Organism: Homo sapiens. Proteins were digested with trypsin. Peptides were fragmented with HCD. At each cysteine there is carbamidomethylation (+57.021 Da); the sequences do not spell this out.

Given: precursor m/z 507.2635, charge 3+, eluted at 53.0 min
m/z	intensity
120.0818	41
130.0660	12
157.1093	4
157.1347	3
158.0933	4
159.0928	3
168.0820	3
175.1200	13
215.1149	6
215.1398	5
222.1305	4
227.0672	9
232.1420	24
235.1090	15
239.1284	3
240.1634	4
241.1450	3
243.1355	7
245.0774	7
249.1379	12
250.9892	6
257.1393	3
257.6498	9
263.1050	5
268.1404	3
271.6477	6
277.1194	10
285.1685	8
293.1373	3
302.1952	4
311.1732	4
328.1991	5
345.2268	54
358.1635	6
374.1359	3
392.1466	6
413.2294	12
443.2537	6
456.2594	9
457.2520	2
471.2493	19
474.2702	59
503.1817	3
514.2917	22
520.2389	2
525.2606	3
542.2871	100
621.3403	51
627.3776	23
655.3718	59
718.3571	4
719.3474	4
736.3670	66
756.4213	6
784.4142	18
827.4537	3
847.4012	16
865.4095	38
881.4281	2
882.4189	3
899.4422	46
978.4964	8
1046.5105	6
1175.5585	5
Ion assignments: 175.1200 is y1 +R | 232.1420 is y2 +G | 345.2268 is y3 +I | 474.2702 is y4 +E | 621.3403 is y5 +F | 311.1732 is y5²⁺ | 736.3670 is y6 +D | 865.4095 is y7 +E | 978.4964 is y8 +L | 285.1685 is b2 +RQ | 471.2493 is b3 +W | 542.2871 is b4 +A | 271.6477 is b4²⁺ | 655.3718 is b5 +L | 784.4142 is b6 +E | 899.4422 is b7 +D | 1046.5105 is b8 +F | 1175.5585 is b9 +E | 157.1093 is y1-H2O | 158.0933 is y1-NH3 | 215.1149 is y2-NH3 | 328.1991 is y3-NH3 | 456.2594 is y4-H2O | 718.3571 is y6-H2O | 719.3474 is y6-NH3 | 847.4012 is y7-H2O | 268.1404 is b2-NH3 | 881.4281 is b7-H2O | 882.4189 is b7-NH3 | 443.2537 is a3 | 514.2917 is a4 | 627.3776 is a5 | 756.4213 is a6 | 215.1398 is internal LE-CO | 227.0672 is internal ED-H2O | 235.1090 is internal DF-CO | 243.1355 is internal LE | 245.0774 is internal ED | 263.1050 is internal DF | 277.1194 is internal FE | 358.1635 is internal LED | 374.1359 is internal EDF-H2O | 392.1466 is internal EDF | 120.0818 is Imm-F | 159.0928 is Imm-W
Proposed sequence: RQWALEDFEIGR - almost certain
Modified residues: none
Theoretical neutral mass: 1518.7579 Da
Bond coverage: 10 of 11
Organism: Homo sapiens
Precursor neutral mass: 1518.769 Da